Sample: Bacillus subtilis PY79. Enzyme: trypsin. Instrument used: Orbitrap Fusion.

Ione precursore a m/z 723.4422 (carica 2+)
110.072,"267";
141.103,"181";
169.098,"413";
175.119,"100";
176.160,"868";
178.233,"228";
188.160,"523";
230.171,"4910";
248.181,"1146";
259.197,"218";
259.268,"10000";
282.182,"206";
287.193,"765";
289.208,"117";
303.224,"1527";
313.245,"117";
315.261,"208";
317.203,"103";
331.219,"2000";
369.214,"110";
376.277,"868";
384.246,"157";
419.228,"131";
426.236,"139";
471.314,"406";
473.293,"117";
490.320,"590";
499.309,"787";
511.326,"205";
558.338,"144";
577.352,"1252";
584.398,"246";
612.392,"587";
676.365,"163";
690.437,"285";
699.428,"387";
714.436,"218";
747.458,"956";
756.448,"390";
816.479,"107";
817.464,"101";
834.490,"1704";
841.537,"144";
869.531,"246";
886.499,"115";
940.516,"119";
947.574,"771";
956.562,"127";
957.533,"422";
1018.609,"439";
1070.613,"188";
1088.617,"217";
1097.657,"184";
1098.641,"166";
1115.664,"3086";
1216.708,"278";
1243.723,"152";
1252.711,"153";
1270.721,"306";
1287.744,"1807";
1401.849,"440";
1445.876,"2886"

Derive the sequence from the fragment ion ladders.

A precursor at m/z 723.4422 with charge 2+ means a neutral mass of 1444.870 Da.

Starting from water plus a proton (19.018), the y series reads from the C-terminus:
y1 376.277: +357.259 = K(+229.16)
y2 490.320: +114.043 = N
y3 577.352: +87.032 = S
y4 690.437: +113.085 = L/I
y5 747.458: +57.021 = G
y6 834.490: +87.032 = S
y7 947.574: +113.084 = L/I
y8 1018.609: +71.035 = A
y9 1115.664: +97.055 = P
Last y ion to whole peptide (MH+): 330.21 = T with the terminal +229.16

b series, N-terminal end first, starting from the mass of a proton (1.007):
b1 331.219: +330.212 = T with the terminal +229.16
b3 499.309: +168.090 = tentatively A + P, order unknown
b4 612.392: +113.083 = L/I
b5 699.428: +87.036 = S
b6 756.448: +57.020 = G
b7 869.531: +113.083 = L/I
b8 956.562: +87.031 = S
b9 1070.613: +114.051 = N
Mass difference, last b ion to MH+ minus H2O: 357.25 = K(+229.16)

The spectrum matches [+229.1629]-TPALSGLSNK[+229.1629], whose calculated mass is 1444.866 Da. Caveat: nothing in these steps tells L from I.

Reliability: very high
Explained peaks:
- 230.171: whole tag
- 1115.664: y9
- 1445.876: precursor
- 331.219: b1
- 834.490: y6
- 303.224: a1
- 577.352: y3
- 747.458: y5
- 376.277: y1
- 499.309: b3
- 947.574: y7
- 490.320: y2
- 612.392: b4
- 1018.609: y8
- 471.314: a3
- 756.448: b6
- 699.428: b5
- 690.437: y4
- 869.531: b7
- 584.398: a4
- 714.436: precursor-H2O++
- 282.182: int(PAL)
- 1070.613: b9
- 1097.657: y9-H2O
- 1098.641: y9-NH3
- 558.338: y9++
- 841.537: a7
- 426.236: int(PALSG)
- 956.562: b8
- 473.293: y2-NH3
- 369.214: int(PALS)
- 816.479: y6-H2O
- 817.464: y6-NH3